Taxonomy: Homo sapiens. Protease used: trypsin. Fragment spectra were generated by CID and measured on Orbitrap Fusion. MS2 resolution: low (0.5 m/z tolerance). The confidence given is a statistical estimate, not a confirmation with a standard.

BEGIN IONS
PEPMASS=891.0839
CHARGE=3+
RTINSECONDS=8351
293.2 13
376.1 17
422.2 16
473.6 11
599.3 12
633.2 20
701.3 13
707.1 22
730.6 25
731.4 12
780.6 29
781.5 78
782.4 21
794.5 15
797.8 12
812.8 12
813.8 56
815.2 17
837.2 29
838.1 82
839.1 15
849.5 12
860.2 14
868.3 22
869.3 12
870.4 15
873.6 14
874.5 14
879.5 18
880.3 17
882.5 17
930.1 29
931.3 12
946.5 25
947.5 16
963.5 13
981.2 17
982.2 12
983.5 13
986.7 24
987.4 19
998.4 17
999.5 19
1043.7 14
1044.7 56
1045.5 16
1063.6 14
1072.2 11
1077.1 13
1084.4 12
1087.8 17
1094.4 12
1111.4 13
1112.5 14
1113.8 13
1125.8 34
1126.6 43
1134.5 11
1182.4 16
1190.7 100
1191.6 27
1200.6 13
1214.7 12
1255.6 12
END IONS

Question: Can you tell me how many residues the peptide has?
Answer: It contains 20 residues.

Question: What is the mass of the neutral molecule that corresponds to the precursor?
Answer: Result 2670.230 Da; calc: (m/z − 1.00728) × 3.

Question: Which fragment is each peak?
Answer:
- 376.1: y1 +K[+229.1629]
- 633.2: y3 +AW
- 946.5: y6 +PTD
- 473.6: y6(2+)
- 599.3: y8(2+) +NH
- 780.6: y11(2+) +TMM
- 837.2: y12(2+) +I
- 986.7: y15(2+) +NAI
- 1043.7: y16(2+) +D
- 1125.8: y17(2+) +Y
- 422.2: b3 +YEE
- 998.4: b8
- 1111.4: b9 +I
- 981.2: b8-17
- 1094.4: b9-17
- 947.5: y6 iso1
- 982.2: b8-17 iso1

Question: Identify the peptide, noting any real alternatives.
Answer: YEEYDNAIITMMNHPTDAWK[+229.1629]
Confidence: very strong, 99%
Other contenders: none